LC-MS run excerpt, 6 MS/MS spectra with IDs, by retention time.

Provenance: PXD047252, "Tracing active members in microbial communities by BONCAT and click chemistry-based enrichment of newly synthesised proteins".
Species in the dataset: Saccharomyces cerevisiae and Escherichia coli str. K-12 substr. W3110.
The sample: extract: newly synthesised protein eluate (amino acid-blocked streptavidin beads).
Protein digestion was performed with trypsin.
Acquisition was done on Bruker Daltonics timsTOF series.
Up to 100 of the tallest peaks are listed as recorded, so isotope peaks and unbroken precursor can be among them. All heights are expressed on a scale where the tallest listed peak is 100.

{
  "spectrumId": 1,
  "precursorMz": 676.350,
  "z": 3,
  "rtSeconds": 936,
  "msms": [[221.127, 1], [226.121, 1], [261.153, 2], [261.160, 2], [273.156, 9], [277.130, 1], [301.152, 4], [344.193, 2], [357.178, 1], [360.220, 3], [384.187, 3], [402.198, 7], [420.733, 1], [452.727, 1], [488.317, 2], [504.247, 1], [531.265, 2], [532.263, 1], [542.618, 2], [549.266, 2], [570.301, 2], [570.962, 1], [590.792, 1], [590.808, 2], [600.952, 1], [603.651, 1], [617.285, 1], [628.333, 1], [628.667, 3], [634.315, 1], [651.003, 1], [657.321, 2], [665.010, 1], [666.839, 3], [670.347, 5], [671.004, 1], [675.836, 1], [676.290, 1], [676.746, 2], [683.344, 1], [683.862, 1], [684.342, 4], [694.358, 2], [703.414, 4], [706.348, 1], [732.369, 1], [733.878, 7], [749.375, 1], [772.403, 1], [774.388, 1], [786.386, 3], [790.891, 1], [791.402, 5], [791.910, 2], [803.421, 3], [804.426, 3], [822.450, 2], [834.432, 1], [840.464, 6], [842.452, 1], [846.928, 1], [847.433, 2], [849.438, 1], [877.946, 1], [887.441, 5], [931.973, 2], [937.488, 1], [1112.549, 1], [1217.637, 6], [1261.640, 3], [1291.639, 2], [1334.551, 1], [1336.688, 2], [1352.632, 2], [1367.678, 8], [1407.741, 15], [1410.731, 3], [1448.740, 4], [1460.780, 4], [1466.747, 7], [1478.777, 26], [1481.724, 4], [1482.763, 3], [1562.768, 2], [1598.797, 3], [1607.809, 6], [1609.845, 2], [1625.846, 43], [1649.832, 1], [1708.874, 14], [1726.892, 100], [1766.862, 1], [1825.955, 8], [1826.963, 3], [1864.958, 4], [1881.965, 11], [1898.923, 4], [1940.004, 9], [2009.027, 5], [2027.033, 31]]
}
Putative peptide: SGGVTFAARPQDHSQKVNK (prob. 0.99)
PTMs: none
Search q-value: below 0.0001
Order taken from the database: P10-D12, N18-K19
Matched peaks:
y2: 261.153
a4: 273.156
b4: 301.152
internal SQK: 344.193
y3: 360.220
b5-H2O: 384.187
b5: 402.198
y7^2: 420.733
y4: 488.317
b6-H2O: 531.265
b6-H2O M+1: 532.263
b6: 549.266
y10^2: 590.808
y17^3: 628.333
precursor-H2O^3: 670.347
y6: 703.414
b14^2: 706.348
y7-H2O: 822.450
b16^2: 834.432
y7: 840.464
b9: 847.433
b18-H2O^2: 931.973
y8-H2O: 937.488
y11: 1336.688
y12: 1407.741
y13-H2O: 1460.780
y13: 1478.777
y14-H2O: 1607.809
y14: 1625.846
b16-H2O: 1649.832
y15-H2O: 1708.874
y15: 1726.892
b17: 1766.862
y16: 1825.955
y16 M+1: 1826.963
y17-H2O: 1864.958
y18: 1940.004
precursor: 2027.033

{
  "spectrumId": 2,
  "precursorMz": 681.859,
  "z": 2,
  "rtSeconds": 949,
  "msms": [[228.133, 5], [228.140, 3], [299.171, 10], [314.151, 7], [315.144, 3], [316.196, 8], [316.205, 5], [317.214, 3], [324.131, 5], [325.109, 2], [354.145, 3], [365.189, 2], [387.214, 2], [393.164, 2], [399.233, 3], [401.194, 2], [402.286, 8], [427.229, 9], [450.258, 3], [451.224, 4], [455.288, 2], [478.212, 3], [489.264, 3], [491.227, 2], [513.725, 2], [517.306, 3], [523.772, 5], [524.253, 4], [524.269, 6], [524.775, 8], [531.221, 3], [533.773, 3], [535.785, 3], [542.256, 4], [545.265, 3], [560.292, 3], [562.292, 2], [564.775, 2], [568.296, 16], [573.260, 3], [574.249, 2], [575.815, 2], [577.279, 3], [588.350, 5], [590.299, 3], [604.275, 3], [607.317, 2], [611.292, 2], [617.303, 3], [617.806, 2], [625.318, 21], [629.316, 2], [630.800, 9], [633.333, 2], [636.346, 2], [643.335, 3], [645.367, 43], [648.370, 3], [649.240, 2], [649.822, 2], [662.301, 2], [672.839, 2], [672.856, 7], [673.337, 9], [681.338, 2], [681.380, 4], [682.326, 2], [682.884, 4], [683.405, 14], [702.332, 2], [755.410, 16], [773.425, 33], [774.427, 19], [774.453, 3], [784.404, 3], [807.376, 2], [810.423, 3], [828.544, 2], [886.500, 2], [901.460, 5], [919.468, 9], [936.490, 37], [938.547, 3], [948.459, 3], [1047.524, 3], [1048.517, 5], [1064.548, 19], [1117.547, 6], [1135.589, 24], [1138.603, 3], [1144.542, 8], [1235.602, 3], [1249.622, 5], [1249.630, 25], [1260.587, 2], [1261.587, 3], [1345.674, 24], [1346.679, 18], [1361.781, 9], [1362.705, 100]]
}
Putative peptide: INAQYQGADRVK (prob. 0.99)
PTMs: none
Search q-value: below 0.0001
Order taken from the database: V11-K12
Matched peaks:
b2: 228.133
b3: 299.171
y7^2: 387.214
a4: 399.233
y3: 402.286
b4: 427.229
internal AQYQ: 491.227
y4: 517.306
y9-H2O^2: 523.772
y9-NH3^2: 524.269
y10^2: 568.296
b5-NH3: 573.260
y5: 588.350
b5: 590.299
y11^2: 625.318
y6: 645.367
precursor-H2O^2: 672.856
y7-H2O: 755.410
y7: 773.425
y7 M+1: 774.427
y8-NH3: 919.468
y8: 936.490
y9-NH3: 1047.524
y9: 1064.548
b10: 1117.547
y10: 1135.589
y11: 1249.630
precursor: 1362.705

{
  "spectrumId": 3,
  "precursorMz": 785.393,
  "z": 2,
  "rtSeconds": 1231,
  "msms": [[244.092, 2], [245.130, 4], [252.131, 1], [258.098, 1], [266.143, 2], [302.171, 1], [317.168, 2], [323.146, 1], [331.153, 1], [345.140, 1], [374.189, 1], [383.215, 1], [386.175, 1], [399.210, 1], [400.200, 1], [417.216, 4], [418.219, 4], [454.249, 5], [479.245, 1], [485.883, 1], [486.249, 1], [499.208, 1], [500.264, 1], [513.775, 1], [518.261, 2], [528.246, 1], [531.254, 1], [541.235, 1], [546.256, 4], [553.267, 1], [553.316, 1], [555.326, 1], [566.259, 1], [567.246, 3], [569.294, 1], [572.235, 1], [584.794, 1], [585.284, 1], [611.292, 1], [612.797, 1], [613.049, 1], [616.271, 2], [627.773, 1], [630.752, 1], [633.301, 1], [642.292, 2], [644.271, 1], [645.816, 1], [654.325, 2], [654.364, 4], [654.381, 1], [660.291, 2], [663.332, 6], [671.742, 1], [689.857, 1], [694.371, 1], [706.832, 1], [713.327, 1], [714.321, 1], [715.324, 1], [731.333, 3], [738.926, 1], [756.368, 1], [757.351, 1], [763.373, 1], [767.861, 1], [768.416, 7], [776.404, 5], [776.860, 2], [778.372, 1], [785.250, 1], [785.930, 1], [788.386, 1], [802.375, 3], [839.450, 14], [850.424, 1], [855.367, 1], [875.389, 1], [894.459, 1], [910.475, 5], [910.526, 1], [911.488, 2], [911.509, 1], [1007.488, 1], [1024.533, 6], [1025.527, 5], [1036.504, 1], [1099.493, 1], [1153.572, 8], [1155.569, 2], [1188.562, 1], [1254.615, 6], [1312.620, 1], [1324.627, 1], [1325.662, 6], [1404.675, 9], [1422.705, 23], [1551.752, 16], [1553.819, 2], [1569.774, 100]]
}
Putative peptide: FPATENAANTVAHAR (prob. 0.99)
PTMs: none
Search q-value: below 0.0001
Order taken from the database: A14-R15
Matched peaks:
internal EN: 244.092
b2: 245.130
internal TEN: 345.140
y3: 383.215
b4-H2O: 399.210
b4: 417.216
y4: 454.249
a5: 518.261
b5-H2O: 528.246
b5: 546.256
y5: 553.316
b6-H2O: 642.292
y13-H2O^2: 654.325
y6: 654.364
b6: 660.291
y13^2: 663.332
b7-H2O: 713.327
b7-NH3: 714.321
b7-NH3 M+1: 715.324
b7: 731.333
y7: 768.416
b8: 802.375
y8: 839.450
y9: 910.475
y10-NH3: 1007.488
y10: 1024.533
y10 M+1: 1025.527
b11-NH3: 1099.493
y11: 1153.572
y12: 1254.615
b13: 1324.627
y13: 1325.662
y14-H2O: 1404.675
y14: 1422.705
precursor: 1569.774

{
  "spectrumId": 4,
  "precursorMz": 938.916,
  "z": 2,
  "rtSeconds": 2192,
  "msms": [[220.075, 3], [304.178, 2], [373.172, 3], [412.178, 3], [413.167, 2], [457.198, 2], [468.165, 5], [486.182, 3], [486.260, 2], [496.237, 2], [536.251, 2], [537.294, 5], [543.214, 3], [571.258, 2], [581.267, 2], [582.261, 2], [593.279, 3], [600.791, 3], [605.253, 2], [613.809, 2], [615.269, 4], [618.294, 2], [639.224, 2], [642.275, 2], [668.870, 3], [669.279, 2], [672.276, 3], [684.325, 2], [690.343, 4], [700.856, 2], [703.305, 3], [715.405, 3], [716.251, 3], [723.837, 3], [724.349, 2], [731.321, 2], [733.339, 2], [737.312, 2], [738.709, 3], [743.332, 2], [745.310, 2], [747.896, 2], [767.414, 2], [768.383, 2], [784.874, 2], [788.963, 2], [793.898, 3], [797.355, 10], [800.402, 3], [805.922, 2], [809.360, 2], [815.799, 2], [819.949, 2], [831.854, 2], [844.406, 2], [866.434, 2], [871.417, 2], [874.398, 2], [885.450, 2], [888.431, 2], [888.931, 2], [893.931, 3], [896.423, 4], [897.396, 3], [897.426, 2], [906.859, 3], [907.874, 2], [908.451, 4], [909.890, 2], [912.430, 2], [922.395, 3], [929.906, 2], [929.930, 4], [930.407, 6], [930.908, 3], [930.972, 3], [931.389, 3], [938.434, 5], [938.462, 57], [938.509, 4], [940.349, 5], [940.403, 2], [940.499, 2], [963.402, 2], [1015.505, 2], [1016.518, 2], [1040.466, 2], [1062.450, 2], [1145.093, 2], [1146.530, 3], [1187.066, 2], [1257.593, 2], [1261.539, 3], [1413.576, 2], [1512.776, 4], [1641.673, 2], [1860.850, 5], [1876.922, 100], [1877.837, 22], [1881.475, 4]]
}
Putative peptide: QASDTIDYSVGFTDMAR (prob. 0.90)
PTMs: none
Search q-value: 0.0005
Order taken from the database: Q1-I6, Y8-S9, G11-F12, T13-R17
Matched peaks:
b5-NH3: 486.182
y5: 593.279
b7: 731.321
y7: 797.355
y8: 896.423
y8 M+1: 897.426
precursor-H2O^2: 929.906
precursor-NH3^2: 930.407
precursor-NH3^2 M+1: 930.908
b9-H2O: 963.402
b10-H2O: 1062.450
y10: 1146.530
y11: 1261.539

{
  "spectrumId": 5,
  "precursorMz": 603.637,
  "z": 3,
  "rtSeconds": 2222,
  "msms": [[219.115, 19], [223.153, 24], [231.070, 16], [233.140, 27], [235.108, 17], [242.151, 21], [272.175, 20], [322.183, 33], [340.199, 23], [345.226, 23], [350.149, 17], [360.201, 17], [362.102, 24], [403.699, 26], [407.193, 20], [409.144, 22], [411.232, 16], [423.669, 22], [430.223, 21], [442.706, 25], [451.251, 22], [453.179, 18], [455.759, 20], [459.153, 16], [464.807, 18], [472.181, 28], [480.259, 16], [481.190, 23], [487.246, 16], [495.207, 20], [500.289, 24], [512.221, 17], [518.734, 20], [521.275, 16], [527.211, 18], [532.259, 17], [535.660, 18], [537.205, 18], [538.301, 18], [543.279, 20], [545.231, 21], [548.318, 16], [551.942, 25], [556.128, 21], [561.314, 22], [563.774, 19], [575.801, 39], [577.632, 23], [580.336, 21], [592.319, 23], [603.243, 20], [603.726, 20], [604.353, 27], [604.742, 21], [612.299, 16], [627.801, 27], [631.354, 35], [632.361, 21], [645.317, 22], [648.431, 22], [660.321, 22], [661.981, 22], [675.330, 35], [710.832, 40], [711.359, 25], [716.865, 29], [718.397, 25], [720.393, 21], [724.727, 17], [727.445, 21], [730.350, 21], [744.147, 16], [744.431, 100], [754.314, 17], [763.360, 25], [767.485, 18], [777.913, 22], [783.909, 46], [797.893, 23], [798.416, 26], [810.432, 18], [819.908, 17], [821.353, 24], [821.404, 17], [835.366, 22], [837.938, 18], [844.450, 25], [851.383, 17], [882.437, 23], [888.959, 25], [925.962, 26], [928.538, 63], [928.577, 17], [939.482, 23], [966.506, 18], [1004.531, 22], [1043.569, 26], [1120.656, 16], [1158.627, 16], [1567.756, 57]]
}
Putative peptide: AVAFMMDDALLAGERAK (prob. 0.90)
PTMs: none
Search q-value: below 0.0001
Order taken from the database: A1-V2, F4-M5, D8-L10, A12-K17
Matched peaks:
b3: 242.151
y5-NH3: 543.279
y6: 631.354
y6 M+1: 632.361
y12^2: 645.317
y7: 744.431
y15^2: 819.908
y10: 1043.569
y11: 1158.627
y14: 1567.756

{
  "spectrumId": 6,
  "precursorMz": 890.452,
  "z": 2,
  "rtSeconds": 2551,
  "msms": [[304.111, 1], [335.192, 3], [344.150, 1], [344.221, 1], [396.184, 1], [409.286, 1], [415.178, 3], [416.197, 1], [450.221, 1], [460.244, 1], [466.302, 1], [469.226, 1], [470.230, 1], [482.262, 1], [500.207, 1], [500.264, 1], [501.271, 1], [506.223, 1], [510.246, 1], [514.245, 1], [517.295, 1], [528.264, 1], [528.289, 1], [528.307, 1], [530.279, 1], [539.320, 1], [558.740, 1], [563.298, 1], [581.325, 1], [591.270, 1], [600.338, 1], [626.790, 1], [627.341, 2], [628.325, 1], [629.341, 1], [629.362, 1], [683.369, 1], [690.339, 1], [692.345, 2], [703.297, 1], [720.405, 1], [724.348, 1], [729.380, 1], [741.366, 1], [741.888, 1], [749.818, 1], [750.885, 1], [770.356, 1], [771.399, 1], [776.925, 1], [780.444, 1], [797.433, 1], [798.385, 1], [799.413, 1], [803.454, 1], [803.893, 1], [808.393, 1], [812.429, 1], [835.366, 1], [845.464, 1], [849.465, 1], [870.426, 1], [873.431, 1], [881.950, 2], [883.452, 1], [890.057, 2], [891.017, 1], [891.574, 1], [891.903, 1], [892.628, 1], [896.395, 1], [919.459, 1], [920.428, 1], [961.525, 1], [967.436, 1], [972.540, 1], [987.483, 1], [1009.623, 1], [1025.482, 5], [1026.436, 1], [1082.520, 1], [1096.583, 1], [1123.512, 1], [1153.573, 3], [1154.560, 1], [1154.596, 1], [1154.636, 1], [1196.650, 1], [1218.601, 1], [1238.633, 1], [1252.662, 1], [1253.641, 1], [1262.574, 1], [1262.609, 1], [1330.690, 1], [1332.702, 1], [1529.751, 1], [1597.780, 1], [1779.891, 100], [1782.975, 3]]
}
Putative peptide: AIDDLVKGFEELDTSK (prob. 0.90)
PTMs: none
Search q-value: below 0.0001
Order taken from the database: A1-I2, G8-E10, T14-K16
Matched peaks:
y3: 335.192
b4: 415.178
y4: 450.221
b5-H2O: 510.246
b5: 528.264
y5: 563.298
b6: 627.341
y12^2: 683.369
y6: 692.345
y14^2: 798.385
b15-H2O^2: 808.393
precursor-NH3^2: 881.950
y9: 1025.482
y10: 1153.573
y11: 1252.662
b12: 1330.690
b14-NH3: 1529.751
precursor: 1779.891